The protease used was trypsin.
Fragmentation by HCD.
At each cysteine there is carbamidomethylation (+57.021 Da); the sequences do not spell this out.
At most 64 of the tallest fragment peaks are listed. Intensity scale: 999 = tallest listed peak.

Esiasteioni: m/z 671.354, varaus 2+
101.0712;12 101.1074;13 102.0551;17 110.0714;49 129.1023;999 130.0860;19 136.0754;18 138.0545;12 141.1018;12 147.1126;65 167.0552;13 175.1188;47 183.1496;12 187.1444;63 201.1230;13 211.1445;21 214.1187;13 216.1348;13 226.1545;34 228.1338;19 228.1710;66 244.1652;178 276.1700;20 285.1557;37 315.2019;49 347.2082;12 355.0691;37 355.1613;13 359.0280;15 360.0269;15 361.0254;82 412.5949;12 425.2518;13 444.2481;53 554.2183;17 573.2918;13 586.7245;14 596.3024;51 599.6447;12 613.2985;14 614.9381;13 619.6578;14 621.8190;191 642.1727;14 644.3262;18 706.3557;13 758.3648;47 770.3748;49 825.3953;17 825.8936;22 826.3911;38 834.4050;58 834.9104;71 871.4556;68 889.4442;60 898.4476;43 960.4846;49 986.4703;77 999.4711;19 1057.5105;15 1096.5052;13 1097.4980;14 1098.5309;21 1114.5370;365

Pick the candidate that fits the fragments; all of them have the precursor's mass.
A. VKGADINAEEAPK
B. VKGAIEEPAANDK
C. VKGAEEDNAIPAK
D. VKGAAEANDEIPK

A

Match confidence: confident, 99%
Fragment matches: 147.1126 is y1+, 244.1652 is y2+, 315.2019 is y3+, 444.2481 is y4+, 573.2918 is y5+, 644.3262 is y6+, 758.3648 is y7+, 871.4556 is y8+, 986.4703 is y9+, 1057.5105 is y10+, 1114.5370 is y11+, 621.8190 is y12++, 228.1710 is b2+, 898.4476 is b9+, 1098.5309 is b11+, 129.1023 is y1-H2O+, 130.0860 is y1-NH3+, 226.1545 is y2-H2O+, 1096.5052 is y11-H2O+, 1097.4980 is y11-NH3+, 613.2985 is y12-NH3++, 211.1445 is b2-NH3+, 101.1074 is immonium K, 102.0551 is immonium E